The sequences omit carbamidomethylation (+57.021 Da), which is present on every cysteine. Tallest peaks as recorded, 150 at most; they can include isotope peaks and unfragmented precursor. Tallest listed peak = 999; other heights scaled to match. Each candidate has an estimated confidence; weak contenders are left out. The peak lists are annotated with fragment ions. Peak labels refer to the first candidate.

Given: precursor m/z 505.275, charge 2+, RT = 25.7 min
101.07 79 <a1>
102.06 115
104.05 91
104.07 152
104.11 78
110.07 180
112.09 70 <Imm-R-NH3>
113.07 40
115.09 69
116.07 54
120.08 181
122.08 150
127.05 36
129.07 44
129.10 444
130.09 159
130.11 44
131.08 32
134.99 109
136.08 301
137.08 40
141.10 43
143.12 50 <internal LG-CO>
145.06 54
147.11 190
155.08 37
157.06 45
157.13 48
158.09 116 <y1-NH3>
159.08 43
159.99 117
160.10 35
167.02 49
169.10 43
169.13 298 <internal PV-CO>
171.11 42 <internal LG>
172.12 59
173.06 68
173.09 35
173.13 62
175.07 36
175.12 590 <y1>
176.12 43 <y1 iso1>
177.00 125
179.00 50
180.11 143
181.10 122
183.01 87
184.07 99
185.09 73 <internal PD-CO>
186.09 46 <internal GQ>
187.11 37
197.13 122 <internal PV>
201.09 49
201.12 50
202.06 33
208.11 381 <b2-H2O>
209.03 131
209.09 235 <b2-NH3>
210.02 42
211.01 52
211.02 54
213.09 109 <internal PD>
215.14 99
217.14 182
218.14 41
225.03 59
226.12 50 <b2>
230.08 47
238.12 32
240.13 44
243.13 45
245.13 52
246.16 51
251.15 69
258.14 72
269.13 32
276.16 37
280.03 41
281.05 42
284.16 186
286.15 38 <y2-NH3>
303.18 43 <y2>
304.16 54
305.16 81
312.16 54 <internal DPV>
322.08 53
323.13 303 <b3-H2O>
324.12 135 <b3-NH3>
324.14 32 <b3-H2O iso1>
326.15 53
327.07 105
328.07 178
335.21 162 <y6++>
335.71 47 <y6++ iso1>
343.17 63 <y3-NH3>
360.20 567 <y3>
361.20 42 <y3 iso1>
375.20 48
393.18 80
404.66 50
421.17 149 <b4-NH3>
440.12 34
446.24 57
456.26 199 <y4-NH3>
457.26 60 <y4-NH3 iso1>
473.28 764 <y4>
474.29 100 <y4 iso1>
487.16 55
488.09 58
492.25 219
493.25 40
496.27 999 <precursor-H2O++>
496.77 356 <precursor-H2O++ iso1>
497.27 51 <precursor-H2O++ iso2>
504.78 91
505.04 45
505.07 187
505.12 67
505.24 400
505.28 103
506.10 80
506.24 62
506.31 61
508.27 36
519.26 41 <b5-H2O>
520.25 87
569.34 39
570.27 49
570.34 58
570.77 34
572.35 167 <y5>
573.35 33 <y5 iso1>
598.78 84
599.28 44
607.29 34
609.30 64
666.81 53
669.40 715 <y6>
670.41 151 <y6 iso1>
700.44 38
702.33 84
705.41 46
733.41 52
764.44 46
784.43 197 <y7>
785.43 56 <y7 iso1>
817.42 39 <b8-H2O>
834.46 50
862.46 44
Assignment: QPDPVLGQR
Confidence: secure, 99%
Formula: C43H72N14O14; Theoretical neutral mass: 1008.5352 Da; Explained intensity: 48%; Bonds covered: 7 of 8; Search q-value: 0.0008; Measured neutral mass: 1008.535 Da; Residues the ladder does not order: Q1-P2

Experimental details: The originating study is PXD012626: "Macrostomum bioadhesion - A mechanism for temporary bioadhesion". This sample is of Macrostomum lignano origin. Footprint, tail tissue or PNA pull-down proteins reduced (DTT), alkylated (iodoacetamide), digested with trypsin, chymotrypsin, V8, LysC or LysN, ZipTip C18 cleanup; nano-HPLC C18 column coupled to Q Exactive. Sample conditions: strain: DV1. The peptides come from proteins digested with trypsin. Instrument: Q Exactive (fragmentation by HCD).